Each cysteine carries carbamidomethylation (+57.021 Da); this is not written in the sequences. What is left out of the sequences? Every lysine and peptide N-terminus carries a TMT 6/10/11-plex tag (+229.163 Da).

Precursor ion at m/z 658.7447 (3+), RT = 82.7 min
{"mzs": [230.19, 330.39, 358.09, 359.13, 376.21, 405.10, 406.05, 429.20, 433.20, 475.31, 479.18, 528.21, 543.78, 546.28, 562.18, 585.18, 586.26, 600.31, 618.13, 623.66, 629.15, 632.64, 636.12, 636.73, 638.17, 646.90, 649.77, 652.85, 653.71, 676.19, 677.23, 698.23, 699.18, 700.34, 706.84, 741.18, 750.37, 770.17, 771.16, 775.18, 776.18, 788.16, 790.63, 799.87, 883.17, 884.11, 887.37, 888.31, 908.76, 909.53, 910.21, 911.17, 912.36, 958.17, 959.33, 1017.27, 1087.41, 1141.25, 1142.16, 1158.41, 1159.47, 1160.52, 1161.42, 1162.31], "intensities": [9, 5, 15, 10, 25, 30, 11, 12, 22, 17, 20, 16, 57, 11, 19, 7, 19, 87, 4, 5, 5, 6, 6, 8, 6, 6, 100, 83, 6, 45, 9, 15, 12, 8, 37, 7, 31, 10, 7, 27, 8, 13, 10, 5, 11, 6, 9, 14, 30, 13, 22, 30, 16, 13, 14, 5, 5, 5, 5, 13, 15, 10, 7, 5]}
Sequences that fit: {"KLQEEIVNSVK": "almost certain, 99%"}
Modified residues: only the fixed ones | Elemental formula: C80[13C]12H159N18[15N]3O25 | Precursor mass error: -0.3 ppm | Bond coverage: 8 of 10
Fragment assignments: 358.09 = y1-H2O, 376.21 = y1, 475.31 = y2, 479.18 = b4(2+), 543.78 = b5(2+), 562.18 = y3, 600.31 = b6(2+), 638.17 = y9(2+), 649.77 = b7(2+), 652.85 = precursor-H2O(3+), 676.19 = y4, 677.23 = y4 isotope, 706.84 = b8(2+), 741.18 = b9-H2O(2+), 750.37 = b9(2+), 775.18 = y5, 776.18 = y5 isotope, 799.87 = b10(2+), 888.31 = y6, 1017.27 = y7

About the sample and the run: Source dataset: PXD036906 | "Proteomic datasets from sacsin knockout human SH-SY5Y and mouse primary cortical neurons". The biological material was derived from Mus musculus. Digest: trypsin. Peptides were fragmented with CID. MS2 resolution: low (0.5 m/z tolerance).